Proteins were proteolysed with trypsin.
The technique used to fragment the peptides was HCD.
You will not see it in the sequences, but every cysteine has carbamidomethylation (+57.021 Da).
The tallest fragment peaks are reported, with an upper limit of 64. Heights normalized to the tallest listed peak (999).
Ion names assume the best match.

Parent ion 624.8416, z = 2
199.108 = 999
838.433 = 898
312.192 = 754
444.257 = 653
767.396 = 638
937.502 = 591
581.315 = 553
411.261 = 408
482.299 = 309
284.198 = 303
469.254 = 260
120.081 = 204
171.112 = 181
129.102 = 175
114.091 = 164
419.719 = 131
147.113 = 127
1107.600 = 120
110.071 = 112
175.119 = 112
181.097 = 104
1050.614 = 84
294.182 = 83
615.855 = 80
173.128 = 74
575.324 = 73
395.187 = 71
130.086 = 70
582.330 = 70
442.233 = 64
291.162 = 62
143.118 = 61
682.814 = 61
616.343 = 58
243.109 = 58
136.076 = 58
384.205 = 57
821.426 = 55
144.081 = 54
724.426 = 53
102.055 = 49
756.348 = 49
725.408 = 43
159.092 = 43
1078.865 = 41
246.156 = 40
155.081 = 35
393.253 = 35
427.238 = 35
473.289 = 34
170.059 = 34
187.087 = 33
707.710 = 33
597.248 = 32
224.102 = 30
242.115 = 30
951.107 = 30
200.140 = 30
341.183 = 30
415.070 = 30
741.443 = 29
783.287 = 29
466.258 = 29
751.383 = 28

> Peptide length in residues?
It contains 11 residues.

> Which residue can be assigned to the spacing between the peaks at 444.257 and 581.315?
Subtraction gives 137.058, which matches the residue mass of histidine (H) (137.059).

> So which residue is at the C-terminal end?
R = arginine.

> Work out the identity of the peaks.
199.108 b2; 838.433 y7; 312.192 b3; 444.257 y4; 767.396 y6; 937.502 y8; 581.315 y5; 411.261 b4; 482.299 b5; 284.198 a3; 469.254 y8^2; 171.112 a2; 114.091 a1; 419.719 y7^2; 1107.600 y10; 110.071 H immonium; 175.119 y1; 181.097 b2-18; 294.182 b3-18; 291.162 y5^2; 384.205 y6^2; 159.092 W immonium; 246.156 y2; 393.253 b4-18

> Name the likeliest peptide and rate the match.
[Acetyl]-VGIVAWHPTAR (90%)

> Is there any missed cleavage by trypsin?
No missed cleavages.

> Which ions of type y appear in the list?
y1, y2, y4, y5, y6, y7, y8 and y10.

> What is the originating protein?
Coronin-1C (CORO1C, Q9ULV4), residues 133 to 143.

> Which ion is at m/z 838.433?
The peak at m/z 838.433 belongs to y7, i.e. the last 7 residues (AWHPTAR), charge 1+.